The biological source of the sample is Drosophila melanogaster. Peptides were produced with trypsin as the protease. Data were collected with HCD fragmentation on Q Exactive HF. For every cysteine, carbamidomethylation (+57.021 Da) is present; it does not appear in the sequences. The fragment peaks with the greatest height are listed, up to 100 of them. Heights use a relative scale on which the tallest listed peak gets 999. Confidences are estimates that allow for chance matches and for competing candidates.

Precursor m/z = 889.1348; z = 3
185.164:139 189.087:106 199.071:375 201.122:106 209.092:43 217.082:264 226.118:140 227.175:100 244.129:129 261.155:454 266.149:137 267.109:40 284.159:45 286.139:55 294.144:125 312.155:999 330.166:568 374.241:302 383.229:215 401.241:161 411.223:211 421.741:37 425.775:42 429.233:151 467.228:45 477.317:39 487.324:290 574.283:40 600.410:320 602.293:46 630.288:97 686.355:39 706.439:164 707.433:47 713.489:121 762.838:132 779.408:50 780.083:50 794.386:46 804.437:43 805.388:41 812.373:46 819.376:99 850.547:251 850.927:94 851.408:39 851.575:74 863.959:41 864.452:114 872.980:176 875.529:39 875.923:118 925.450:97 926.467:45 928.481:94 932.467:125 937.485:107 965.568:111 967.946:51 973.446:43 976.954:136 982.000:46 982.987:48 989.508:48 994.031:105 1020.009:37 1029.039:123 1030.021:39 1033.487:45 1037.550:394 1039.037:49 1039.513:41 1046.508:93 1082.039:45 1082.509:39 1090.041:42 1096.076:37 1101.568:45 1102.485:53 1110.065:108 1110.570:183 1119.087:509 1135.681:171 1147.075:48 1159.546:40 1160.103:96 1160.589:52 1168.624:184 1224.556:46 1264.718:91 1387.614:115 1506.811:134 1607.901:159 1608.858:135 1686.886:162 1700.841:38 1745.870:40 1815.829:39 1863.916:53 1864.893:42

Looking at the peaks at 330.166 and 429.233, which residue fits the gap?
It works out to 99.067, which fits valine (V) (residue mass 99.068).

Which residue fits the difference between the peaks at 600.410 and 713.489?
Delta = 113.079; match: leucine or isoleucine (L/I) (residue mass 113.084).

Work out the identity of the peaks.
261.155 is y2 +NK; 374.241 is y3 +L; 487.324 is y4 +L; 600.410 is y5 +L; 713.489 is y6 +I; 850.547 is y7 +H; 425.775 is y7^2+; 965.568 is y8 +D; 1135.681 is y10 +GL; 1264.718 is y11 +E; 1506.811 is y13 +NQ; 1607.901 is y14 +T; 804.437 is y14^2+; 872.980 is y15^2+ +H; 937.485 is y16^2+ +E; 994.031 is y17^2+ +L; 1037.550 is y18^2+ +S; 1119.087 is y19^2+ +Y; 1168.624 is y20^2+ +V; 779.408 is y20^3+; 217.082 is b2 +ES; 330.166 is b3 +L; 429.233 is b4 +V; 1159.546 is b10; 1700.841 is b15; 850.927 is b15^2+; 1815.829 is b16 +D; 976.954 is b17^2+ +H; 1033.487 is b18^2+ +I; 1090.041 is b19^2+ +L; 244.129 is y2-NH3; 863.959 is y15-H2O^2+; 864.452 is y15-NH3^2+; 928.481 is y16-H2O^2+; 1029.039 is y18-NH3^2+; 1110.065 is y19-H2O^2+; 1110.570 is y19-NH3^2+; 1160.103 is y20-NH3^2+; 199.071 is b2-H2O; 312.155 is b3-H2O; 411.223 is b4-H2O; 574.283 is b5-H2O; 967.946 is b17-H2O^2+; 189.087 is a2; 401.241 is a4; 201.122 is int(SL); 227.175 is int(IL); 267.109 is int(EH); 286.139 is int(GLD); 467.228 is int(SLEH); 477.317 is int(HILL)

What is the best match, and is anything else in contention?
ESLVYSLEHTNQEGLDHILLLNK [confident, 99%]